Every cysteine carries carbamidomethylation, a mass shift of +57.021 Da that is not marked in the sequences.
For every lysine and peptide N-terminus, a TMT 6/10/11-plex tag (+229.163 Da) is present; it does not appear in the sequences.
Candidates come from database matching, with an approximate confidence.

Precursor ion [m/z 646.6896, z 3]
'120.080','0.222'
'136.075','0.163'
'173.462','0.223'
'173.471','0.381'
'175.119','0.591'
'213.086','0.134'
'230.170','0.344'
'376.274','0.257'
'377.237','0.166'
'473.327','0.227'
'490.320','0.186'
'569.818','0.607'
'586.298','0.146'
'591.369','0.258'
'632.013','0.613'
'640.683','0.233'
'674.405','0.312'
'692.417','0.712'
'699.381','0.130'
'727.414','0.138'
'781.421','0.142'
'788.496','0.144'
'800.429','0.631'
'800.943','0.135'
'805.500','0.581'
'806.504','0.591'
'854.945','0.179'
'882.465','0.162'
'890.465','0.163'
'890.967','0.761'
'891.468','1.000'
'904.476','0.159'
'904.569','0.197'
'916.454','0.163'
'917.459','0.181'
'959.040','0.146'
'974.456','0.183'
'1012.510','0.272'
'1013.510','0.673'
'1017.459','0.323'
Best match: FLTTLVPDTLTFYR with a sodium ion in place of a proton (+21.982 Da); the site is not settled (confidence 90%)
Protein: Ribosomal protein L9 domain-containing protein (CTHT_0010280, G0S0J9); Position in protein: 152-165; Taxon: Chaetomium thermophilum; Measured neutral mass: 1937.047 Da
Annotated peaks:
* 120.080 = imm F
* 136.075 = imm Y
* 175.119 = y(1)
* 230.170 = intact tag
* 377.237 = b(1)
* 490.320 = b(2)
* 586.298 = y(4)
* 591.369 = b(3)
* 640.683 = precursor-H2O³⁺
* 674.405 = b(4)-H2O
* 692.417 = b(4)
* 699.381 = y(5)
* 781.421 = y(13)²⁺
* 800.429 = y(6)
* 805.500 = b(5)
* 806.504 = b(5) iso1
* 904.569 = b(6)
* 1017.459 = y(8)-NH3

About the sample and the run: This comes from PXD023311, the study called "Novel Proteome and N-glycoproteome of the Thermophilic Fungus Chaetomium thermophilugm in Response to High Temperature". The sample derives from Thermochaetoides thermophila. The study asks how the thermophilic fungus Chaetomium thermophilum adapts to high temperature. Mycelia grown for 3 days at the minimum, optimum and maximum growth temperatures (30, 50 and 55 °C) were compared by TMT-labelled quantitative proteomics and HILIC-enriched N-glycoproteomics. The sample: strain: CGMCC 3.17990; material: mycelium; medium: CCM medium; time: 3 days growth; temperature: 30, 50 and 55 °C mixed in one TMT set; fraction: 16. Protein cleavage by trypsin. Mass spectrometer Q Exactive Plus, fragmentation HCD.